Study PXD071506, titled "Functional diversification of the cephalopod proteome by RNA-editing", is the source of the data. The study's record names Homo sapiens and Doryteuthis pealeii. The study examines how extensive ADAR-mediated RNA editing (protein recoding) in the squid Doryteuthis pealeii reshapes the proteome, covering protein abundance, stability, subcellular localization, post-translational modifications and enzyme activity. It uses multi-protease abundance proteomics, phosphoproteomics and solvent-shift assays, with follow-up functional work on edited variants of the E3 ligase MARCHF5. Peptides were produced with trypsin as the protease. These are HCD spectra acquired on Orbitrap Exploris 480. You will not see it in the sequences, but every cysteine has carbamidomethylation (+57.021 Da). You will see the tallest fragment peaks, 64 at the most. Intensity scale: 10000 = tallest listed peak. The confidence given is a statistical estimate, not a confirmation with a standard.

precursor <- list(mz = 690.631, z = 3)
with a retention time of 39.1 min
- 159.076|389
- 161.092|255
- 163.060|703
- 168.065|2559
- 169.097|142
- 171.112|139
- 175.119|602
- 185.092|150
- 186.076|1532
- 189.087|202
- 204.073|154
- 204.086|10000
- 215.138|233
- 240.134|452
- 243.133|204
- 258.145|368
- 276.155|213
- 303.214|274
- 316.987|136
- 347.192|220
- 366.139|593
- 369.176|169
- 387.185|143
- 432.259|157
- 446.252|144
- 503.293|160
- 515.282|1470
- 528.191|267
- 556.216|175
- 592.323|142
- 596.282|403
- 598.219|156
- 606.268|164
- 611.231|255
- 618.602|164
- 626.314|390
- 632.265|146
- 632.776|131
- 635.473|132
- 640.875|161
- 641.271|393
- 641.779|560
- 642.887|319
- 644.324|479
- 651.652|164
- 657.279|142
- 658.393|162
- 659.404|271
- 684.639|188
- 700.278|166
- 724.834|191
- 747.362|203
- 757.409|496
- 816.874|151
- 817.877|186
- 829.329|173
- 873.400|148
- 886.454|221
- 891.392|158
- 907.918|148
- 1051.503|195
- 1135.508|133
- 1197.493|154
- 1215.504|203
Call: ASVEKEES(ph)DEEIEPAAEK [95%]
Formula: C82H133N20O40P
Calculated monoisotopic mass: 2068.8726 Da
Protein: Non-muscle myosin II heavy chain (Q8SWQ7)
Observed mass: 2068.871 Da
Order not fixed by the main ion series: A1-S2, E7-E10, I12-A15, E17-K18
Annotated peaks:
| m/z | ion |
|---|---|
| 276.16 | y2 |
| 347.19 | y3 |
| 757.41 | y7 |
| 886.45 | y8 |
| 159.08 | b2 |
| 258.15 | b3 |
| 387.19 | b4 |
| 515.28 | b5 |
| 644.32 | b6 |
| 240.13 | b3-H2O |
| 369.18 | b4-H2O |
| 626.31 | b6-H2O |
| 1215.50 | b11-H3PO4 |